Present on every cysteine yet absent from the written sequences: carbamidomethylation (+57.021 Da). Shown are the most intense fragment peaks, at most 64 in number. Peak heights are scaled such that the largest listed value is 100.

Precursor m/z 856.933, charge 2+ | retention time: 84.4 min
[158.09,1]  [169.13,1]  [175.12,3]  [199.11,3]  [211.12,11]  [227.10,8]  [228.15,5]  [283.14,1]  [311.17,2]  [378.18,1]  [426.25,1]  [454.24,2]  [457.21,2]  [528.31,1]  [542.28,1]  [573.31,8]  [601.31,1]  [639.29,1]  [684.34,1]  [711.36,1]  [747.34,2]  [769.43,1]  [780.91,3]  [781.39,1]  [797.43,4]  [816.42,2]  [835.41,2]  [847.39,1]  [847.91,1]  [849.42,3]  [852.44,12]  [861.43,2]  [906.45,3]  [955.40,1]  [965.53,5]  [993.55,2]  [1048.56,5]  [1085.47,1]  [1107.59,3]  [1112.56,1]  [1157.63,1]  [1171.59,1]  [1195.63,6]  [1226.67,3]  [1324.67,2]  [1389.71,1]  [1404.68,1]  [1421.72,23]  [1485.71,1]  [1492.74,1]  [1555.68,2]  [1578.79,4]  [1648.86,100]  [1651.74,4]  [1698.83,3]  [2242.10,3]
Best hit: ARPEFM(ox)LPVNFYGR
Est. probability: 0.99
Formula: C79H117N21O20S | Bonds covered: 7 of 13 | Neutral mass: 1711.851 Da | Residues the ladder does not order: A1-R2, P3-E4, P8-N10, F11-G13
Ion assignments:
[158.09,1](y1-NH3)  [169.13,1](?)  [175.12,3](y1)  [199.11,3](?)  [211.12,11](b2-NH3)  [227.10,8](?)  [228.15,5](b2)  [283.14,1](?)  [311.17,2](?)  [378.18,1](y3-NH3)  [426.25,1](a4)  [454.24,2](b4)  [457.21,2](?)  [528.31,1](?)  [542.28,1](y4)  [573.31,8](a5)  [601.31,1](b5)  [639.29,1](y5-NH3)  [684.34,1](b6-CH4SO)  [711.36,1](?)  [747.34,2](?)  [769.43,1](?)  [780.91,3](?)  [781.39,1](?)  [797.43,4](b7-CH4SO)  [816.42,2](?)  [835.41,2](y7-NH3)  [847.39,1](?)  [847.91,1](?)  [849.42,3](?)  [852.44,12](y7)  [861.43,2](b7)  [906.45,3](?)  [955.40,1](?)  [965.53,5](y8)  [993.55,2](b9-CH4SO)  [1048.56,5](y9-CH4SO)  [1085.47,1](?)  [1107.59,3](b10-CH4SO)  [1112.56,1](y9)  [1157.63,1](?)  [1171.59,1](b10)  [1195.63,6](y10-CH4SO)  [1226.67,3](?)  [1324.67,2](y11-CH4SO)  [1389.71,1](?)  [1404.68,1](?)  [1421.72,23](y12-CH4SO)  [1485.71,1](y12)  [1492.74,1](?)  [1555.68,2](?)  [1578.79,4](?)  [1648.86,100](?)  [1651.74,4](?)  [1698.83,3](?)  [2242.10,3](?)

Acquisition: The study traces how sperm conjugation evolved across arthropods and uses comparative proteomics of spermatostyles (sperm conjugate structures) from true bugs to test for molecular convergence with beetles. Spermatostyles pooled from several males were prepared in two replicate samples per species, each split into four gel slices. The sample: organism: Cuerna striata; material: spermatostyles (pooled from several males); extract: SDS-PAGE gel slice, in-gel tryptic digest; fraction: gel slice 2. The digest was prepared with trypsin. Spectra were acquired on Orbitrap Fusion Lumos.